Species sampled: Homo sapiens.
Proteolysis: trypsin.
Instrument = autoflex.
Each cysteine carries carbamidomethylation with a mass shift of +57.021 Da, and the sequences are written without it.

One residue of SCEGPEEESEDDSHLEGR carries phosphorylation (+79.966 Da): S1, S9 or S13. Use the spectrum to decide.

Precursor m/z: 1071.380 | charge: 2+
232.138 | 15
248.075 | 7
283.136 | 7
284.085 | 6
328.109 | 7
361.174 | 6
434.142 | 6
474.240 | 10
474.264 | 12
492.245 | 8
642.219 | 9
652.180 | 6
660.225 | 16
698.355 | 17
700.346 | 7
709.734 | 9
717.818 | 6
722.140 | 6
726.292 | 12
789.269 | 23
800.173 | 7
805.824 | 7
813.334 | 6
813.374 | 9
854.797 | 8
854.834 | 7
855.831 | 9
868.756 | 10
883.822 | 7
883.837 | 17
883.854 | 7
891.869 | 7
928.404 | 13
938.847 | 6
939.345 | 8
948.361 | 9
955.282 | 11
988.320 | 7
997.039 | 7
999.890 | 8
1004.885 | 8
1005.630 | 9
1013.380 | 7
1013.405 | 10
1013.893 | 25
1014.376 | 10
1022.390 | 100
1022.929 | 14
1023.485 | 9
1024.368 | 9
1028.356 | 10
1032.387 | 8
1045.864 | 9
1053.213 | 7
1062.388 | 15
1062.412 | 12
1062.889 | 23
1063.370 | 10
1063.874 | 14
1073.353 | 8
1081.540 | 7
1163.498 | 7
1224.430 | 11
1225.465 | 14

S9 carries the modification: SCEGPEEES[+79.9663]EDDSHLEGR. Evidence: y6 at 698.355, y7 at 813.374 and y8 at 928.404. Fits S9. Does not fit S13. The evidence from b6 at 660.225, b7 at 789.269 and y10 at 1224.430 fits S9 and not S1.

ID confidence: 0.98
Annotation: 232.138 = y2; 361.174 = y3; 474.264 = y4; 698.355 = y6; 813.374 = y7; 928.404 = y8; 1224.430 = y10; 854.834 = y14²⁺; 248.075 = b2; 434.142 = b4; 660.225 = b6; 789.269 = b7; 805.824 = y14-H3PO4²⁺; 938.847 = y16-H2O²⁺; 939.345 = y16-NH3²⁺; 642.219 = b6-H2O; 1022.390 = precursor-H3PO4²⁺; 1062.388 = precursor-H2O²⁺; 1062.889 = precursor-NH3²⁺; 652.180 = int(PEEES[+79.9663])